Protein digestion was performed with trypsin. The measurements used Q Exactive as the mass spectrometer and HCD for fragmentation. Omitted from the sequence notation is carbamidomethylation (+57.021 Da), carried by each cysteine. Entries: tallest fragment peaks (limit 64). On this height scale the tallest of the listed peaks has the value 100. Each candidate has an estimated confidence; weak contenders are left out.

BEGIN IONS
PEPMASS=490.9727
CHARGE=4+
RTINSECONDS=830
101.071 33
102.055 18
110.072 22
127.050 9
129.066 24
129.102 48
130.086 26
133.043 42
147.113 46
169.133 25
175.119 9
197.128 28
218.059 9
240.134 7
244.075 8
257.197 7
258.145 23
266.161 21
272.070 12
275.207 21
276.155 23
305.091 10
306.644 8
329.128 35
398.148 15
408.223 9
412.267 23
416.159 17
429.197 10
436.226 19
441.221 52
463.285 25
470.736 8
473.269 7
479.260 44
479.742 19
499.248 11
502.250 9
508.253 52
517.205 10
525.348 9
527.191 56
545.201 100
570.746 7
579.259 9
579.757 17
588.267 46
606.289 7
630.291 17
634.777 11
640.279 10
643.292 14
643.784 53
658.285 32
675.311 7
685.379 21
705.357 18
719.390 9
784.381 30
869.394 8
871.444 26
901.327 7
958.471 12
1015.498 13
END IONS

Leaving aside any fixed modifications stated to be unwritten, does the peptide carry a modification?
The answer is no.

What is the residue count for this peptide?
17 residues in total.

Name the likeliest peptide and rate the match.
CPASEIQCGSGECIHKK, near certain, 99%

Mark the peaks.
imm(Q) 101.071, imm(E) 102.055, imm(H) 110.072, y1-18 129.102, y1-17 130.086, a1 133.043, y1 147.113, int(CG) 218.059, y2-18 257.197, int(HK) 266.161, y2 275.207, int(CGS) 305.091, b3 329.128, b4-18 398.148, y3 412.267, b4 416.159, y7(2+) 436.226, y8-18(2+) 470.736, y8(2+) 479.742, y9-18(2+) 499.248, y9(2+) 508.253, a5 517.205, y4 525.348, b5-18 527.191, b5 545.201, y10-18(2+) 579.259, y10-17(2+) 579.757, y10(2+) 588.267, a6 630.291, b6-18 640.279, y11-18(2+) 643.292, y11-17(2+) 643.784, b6 658.285, y5 685.379, y7 871.444, y8 958.471, y9 1015.498